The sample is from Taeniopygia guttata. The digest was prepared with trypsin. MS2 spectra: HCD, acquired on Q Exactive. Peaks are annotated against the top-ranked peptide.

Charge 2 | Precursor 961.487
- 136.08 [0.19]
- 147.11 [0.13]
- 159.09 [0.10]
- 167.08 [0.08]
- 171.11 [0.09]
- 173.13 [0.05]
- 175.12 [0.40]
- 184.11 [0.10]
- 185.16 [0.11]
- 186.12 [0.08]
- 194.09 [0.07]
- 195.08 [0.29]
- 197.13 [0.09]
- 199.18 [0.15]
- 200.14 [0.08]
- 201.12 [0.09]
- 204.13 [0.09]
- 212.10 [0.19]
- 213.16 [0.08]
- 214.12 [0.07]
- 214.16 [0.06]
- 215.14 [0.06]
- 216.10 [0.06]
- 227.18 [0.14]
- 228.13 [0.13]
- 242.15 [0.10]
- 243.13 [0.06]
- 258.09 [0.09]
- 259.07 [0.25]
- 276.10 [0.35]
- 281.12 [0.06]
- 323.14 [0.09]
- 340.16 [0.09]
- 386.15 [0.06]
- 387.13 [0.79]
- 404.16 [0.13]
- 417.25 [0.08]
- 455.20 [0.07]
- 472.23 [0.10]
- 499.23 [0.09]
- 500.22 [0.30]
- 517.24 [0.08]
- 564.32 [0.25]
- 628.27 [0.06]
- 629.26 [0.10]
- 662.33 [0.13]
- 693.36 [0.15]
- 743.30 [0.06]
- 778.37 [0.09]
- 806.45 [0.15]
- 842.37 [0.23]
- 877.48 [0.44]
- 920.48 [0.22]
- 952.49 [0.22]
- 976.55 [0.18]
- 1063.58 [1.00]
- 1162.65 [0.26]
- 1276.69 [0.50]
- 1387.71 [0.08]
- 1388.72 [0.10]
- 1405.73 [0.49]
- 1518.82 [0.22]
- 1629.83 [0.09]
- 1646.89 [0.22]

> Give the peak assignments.
175.12 y1
417.25 y3
564.32 y4
693.36 y5
806.45 y6
877.48 y7
976.55 y8
1063.58 y9
1162.65 y10
1276.69 y11
1405.73 y12
1518.82 y13
1646.89 y14
276.10 b2
404.16 b3
517.24 b4
1387.71 y12-H2O
1388.72 y12-NH3
1629.83 y14-NH3
212.10 b2-CH4SO
258.09 b2-H2O
259.07 b2-NH3
340.16 b3-CH4SO
386.15 b3-H2O
387.13 b3-NH3
499.23 b4-H2O
500.22 b4-NH3
628.27 b5-H2O
629.26 b5-NH3
743.30 b6-NH3
842.37 b7-NH3
952.49 precursor-H2O^2
171.11 internal VA
186.12 internal NV-CO
214.12 internal NV
214.16 internal QL-CO
215.14 internal LE-CO
242.15 internal QL
243.13 internal LE

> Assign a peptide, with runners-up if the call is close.
QM(ox)QLENVSVALEFLER [near certain]

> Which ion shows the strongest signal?
The ion at m/z 1063.58 is y9, corresponding to the last 9 residues (SVALEFLER), charge 1+.